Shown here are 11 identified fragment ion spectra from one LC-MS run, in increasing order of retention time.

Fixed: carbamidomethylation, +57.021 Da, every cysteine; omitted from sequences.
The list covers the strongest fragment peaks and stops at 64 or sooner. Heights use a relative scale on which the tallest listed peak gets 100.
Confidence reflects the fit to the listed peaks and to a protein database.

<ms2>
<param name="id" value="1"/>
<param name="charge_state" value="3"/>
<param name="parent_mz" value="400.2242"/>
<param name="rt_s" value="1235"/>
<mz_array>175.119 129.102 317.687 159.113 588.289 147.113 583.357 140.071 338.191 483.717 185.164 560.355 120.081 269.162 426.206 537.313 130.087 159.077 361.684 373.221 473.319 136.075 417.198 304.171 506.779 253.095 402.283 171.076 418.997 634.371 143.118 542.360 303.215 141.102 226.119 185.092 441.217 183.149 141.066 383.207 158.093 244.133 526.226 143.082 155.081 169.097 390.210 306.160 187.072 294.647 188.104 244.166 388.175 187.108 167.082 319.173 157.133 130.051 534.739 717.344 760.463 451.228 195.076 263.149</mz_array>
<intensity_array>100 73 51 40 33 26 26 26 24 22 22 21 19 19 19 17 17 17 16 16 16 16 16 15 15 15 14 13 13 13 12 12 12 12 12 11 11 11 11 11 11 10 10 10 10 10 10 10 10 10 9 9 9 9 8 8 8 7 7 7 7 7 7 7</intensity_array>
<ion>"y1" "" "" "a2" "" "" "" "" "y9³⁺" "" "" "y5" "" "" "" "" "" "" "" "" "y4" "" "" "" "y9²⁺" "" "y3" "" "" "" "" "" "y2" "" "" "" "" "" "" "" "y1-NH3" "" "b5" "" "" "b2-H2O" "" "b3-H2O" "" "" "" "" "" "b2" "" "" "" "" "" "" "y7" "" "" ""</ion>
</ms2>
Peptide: SVHDSLSAVKR (confidence 0.99)
Elemental formula: C50H87N17O17
Precursor mass error: +3.5 ppm
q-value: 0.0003

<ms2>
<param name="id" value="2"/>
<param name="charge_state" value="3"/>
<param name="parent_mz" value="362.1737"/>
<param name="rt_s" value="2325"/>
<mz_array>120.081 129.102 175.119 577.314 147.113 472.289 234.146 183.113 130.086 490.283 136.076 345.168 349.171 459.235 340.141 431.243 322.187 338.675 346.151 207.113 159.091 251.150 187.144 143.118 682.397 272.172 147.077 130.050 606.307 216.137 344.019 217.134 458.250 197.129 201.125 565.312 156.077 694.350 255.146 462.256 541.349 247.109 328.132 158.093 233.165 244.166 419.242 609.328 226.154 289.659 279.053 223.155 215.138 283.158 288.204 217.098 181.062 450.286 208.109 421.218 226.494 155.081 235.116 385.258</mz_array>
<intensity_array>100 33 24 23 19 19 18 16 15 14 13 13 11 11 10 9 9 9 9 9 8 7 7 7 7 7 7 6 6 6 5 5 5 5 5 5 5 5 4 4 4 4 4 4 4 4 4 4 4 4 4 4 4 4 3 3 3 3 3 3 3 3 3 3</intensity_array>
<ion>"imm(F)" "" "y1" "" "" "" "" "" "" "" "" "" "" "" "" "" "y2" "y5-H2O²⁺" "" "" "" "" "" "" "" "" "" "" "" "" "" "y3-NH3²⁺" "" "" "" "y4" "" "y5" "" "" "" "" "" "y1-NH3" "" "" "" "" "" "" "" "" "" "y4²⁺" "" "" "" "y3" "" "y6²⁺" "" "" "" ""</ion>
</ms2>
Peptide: ENFEDKFR (confidence 0.99)
Elemental formula: C48H69N13O16
Precursor mass error: +0.7 ppm
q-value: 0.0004

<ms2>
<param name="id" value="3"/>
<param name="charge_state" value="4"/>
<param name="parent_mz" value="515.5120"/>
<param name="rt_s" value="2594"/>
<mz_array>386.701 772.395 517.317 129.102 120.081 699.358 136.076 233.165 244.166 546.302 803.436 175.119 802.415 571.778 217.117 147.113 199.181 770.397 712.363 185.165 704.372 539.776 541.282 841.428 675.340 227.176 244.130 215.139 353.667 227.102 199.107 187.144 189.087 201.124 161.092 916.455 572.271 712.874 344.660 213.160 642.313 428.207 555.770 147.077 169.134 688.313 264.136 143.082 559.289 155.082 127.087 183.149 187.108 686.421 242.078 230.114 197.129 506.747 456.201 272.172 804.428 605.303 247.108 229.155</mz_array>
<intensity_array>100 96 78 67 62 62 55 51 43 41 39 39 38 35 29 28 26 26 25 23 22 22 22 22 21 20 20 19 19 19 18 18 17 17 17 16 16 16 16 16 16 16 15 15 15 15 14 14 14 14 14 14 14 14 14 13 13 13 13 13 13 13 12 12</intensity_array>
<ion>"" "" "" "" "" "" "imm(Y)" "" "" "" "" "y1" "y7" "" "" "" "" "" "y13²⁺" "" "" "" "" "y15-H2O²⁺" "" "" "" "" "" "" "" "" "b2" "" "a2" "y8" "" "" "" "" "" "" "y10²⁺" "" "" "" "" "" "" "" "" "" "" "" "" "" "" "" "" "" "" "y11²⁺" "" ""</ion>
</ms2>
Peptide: TSGNYITIVGHNPDEGKTR (confidence 0.90)
Elemental formula: C87H139N27O31
Precursor mass error: +2.8 ppm
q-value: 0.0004

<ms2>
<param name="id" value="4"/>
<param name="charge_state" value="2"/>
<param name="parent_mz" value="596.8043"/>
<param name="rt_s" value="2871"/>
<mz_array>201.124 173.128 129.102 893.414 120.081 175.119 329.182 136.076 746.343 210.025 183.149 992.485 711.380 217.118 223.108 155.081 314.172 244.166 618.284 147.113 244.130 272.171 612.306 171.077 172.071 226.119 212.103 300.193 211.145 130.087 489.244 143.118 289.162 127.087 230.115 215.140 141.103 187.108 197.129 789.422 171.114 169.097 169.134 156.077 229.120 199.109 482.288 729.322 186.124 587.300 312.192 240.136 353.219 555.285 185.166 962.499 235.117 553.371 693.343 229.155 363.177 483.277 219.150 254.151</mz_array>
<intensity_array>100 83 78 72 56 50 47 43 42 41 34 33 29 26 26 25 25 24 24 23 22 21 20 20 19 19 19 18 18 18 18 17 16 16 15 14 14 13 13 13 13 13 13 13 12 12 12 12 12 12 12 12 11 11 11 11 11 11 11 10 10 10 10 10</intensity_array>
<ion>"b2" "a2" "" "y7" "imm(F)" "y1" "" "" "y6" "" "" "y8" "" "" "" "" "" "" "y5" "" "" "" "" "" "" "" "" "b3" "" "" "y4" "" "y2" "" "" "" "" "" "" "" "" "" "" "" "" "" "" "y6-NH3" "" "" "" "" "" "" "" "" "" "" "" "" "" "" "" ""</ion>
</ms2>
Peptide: SLVFQEAENR (confidence 0.99)
Elemental formula: C51H81N15O18
Precursor mass error: +4.7 ppm
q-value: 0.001

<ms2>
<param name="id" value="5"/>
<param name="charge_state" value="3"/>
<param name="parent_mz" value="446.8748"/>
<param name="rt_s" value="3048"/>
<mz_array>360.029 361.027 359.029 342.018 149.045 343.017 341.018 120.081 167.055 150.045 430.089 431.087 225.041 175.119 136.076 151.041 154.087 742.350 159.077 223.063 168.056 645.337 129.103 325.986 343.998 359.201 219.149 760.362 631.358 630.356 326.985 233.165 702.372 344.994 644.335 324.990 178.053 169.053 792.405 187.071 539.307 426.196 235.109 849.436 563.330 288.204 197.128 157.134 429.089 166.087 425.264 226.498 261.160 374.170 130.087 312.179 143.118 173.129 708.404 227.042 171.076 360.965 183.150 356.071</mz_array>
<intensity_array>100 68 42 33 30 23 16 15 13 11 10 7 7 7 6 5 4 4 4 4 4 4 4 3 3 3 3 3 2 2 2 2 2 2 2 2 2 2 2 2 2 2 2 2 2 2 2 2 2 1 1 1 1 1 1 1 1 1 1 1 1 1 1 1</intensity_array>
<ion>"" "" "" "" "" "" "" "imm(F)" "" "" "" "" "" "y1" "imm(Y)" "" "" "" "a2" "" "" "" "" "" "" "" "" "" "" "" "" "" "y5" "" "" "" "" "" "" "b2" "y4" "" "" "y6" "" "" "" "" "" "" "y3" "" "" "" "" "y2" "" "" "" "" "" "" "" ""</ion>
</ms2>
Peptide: DATSDFYNLHR (confidence 0.90)
Elemental formula: C58H83N17O20
Precursor mass error: +1.9 ppm
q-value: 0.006

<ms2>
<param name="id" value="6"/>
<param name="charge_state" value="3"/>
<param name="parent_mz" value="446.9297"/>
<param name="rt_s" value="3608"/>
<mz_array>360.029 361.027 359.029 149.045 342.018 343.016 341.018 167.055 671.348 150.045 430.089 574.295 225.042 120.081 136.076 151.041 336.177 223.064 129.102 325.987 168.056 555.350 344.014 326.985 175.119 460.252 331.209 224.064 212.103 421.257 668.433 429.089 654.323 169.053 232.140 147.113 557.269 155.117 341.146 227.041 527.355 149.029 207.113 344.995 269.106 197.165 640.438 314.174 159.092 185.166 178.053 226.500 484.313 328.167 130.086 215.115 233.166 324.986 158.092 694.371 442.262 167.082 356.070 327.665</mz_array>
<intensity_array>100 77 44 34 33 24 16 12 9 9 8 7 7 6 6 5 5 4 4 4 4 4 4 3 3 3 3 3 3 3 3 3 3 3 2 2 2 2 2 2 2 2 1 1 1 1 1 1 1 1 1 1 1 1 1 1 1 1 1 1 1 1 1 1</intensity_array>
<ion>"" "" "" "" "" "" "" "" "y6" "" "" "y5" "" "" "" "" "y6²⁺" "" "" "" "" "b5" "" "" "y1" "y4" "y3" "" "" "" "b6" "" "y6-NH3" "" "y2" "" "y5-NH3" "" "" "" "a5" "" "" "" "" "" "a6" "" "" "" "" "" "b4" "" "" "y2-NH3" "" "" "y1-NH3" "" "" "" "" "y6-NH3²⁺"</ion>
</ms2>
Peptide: KIEIALPNEVGR (confidence 0.90)
Elemental formula: C59H103N17O18
Precursor mass error: +0.4 ppm
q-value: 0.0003

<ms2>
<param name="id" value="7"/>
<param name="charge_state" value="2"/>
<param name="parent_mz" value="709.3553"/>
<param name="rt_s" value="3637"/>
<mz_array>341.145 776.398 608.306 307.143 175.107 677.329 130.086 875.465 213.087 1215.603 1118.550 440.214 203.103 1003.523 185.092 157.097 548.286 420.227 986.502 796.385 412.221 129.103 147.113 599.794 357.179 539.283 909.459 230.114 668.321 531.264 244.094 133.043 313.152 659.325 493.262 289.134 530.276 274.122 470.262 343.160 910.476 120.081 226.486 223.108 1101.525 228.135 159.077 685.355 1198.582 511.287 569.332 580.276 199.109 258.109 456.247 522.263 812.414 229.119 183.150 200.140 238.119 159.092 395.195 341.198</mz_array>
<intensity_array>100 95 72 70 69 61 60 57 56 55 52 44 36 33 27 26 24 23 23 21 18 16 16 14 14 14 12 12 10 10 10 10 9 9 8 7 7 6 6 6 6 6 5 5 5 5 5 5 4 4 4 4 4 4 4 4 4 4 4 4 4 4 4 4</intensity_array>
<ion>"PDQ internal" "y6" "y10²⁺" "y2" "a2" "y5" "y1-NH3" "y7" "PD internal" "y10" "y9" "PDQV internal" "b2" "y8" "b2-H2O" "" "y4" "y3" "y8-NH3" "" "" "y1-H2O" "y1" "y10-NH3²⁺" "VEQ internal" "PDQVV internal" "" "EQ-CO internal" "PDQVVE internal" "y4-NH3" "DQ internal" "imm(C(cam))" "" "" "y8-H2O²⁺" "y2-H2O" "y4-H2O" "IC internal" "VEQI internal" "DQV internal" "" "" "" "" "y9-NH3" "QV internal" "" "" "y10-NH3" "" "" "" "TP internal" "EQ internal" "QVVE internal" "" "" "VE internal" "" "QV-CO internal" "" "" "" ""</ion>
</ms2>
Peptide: TTPDQVVEQICK (confidence 0.99)
Elemental formula: C59H100N16O22S
Precursor mass error: +2.9 ppm
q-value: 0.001

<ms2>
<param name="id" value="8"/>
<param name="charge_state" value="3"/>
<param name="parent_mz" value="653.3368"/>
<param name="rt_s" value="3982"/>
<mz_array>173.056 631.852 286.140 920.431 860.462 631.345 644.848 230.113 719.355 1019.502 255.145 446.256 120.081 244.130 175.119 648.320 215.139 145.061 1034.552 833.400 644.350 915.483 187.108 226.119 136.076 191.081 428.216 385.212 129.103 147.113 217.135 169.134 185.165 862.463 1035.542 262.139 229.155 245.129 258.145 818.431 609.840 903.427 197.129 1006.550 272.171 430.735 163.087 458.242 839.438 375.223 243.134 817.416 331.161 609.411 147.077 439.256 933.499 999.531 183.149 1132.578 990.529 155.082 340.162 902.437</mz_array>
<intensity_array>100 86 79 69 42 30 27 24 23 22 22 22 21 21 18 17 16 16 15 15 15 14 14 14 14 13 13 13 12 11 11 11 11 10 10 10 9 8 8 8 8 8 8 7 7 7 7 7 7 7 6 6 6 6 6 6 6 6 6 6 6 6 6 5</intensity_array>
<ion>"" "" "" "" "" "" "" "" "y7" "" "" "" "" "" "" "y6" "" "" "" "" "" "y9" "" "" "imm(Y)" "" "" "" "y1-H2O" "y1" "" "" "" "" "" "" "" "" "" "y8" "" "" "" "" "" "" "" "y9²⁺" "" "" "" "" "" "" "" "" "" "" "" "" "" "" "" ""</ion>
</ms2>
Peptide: IANPEAYAAAAPVAAAEETK (confidence 0.90)
Elemental formula: C86H136N22O30
Precursor mass error: +4.7 ppm
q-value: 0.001

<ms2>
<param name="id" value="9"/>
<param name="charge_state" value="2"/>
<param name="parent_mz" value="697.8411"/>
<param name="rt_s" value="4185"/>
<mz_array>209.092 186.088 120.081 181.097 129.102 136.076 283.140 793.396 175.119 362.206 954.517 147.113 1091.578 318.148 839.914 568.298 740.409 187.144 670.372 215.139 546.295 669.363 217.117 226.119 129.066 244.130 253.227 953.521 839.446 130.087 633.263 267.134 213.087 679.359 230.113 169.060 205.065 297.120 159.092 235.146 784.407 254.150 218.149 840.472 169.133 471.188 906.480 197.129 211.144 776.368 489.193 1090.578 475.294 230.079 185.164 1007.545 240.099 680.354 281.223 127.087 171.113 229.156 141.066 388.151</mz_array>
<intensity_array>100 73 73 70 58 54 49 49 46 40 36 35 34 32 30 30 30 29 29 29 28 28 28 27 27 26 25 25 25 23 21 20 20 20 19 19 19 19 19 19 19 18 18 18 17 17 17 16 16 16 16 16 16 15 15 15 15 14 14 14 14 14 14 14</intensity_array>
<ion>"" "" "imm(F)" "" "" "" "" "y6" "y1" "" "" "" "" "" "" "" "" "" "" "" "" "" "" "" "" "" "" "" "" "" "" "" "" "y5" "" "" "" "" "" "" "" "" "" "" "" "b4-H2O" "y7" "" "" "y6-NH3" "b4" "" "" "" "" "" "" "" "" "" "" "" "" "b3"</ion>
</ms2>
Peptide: [Gln->pyro-Glu]-QFETLNNDFKR (confidence 0.99)
Elemental formula: C62H91N17O20
Precursor mass error: +3.6 ppm
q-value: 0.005

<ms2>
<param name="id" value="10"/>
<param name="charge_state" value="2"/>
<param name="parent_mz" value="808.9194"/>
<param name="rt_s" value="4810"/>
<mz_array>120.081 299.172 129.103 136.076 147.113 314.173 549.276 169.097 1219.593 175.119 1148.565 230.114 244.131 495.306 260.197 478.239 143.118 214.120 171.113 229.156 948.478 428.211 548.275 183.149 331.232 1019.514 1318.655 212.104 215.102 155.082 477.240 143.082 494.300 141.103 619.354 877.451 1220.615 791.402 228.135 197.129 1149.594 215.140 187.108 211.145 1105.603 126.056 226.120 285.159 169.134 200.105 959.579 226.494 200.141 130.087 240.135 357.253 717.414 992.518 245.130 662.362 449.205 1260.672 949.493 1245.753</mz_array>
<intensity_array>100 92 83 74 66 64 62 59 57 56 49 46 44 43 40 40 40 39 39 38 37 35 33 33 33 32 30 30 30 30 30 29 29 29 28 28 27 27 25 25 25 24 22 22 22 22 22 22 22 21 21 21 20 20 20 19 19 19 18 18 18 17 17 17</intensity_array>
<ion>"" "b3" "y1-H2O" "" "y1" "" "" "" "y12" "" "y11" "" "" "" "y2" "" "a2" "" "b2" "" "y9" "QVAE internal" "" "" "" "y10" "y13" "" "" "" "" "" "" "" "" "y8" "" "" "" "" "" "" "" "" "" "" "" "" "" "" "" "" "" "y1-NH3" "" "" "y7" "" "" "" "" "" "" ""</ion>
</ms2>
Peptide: GLQVAEAACGASELLK (confidence 0.99)
Elemental formula: C68H117N19O24S
Precursor mass error: +0.2 ppm
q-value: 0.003

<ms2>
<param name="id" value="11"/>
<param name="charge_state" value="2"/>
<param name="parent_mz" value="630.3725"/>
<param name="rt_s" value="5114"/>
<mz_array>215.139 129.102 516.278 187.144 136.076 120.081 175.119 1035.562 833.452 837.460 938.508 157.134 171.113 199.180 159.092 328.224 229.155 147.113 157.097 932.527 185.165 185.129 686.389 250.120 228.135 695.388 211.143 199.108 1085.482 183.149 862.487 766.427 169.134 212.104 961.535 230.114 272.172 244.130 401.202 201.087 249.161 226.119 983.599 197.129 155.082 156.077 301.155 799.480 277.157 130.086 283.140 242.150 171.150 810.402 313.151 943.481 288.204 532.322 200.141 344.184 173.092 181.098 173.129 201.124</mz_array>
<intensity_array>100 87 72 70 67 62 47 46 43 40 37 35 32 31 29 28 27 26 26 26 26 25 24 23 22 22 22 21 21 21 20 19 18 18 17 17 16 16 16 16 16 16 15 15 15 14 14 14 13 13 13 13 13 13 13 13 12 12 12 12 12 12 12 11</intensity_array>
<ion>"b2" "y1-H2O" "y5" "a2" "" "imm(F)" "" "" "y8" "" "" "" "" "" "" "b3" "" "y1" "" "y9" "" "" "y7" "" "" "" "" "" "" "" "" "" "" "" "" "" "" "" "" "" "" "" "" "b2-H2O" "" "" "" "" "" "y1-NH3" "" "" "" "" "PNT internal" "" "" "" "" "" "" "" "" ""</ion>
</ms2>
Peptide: TLLVFGLPNTGK (confidence 0.99)
Elemental formula: C59H98N14O16
Precursor mass error: +1.5 ppm
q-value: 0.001

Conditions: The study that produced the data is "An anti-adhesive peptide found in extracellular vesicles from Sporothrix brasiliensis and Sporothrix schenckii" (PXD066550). Sample from Sporothrix sp. Peptides were produced with trypsin as the protease. Spectra were acquired by HCD fragmentation; the instrument was Orbitrap Exploris 480.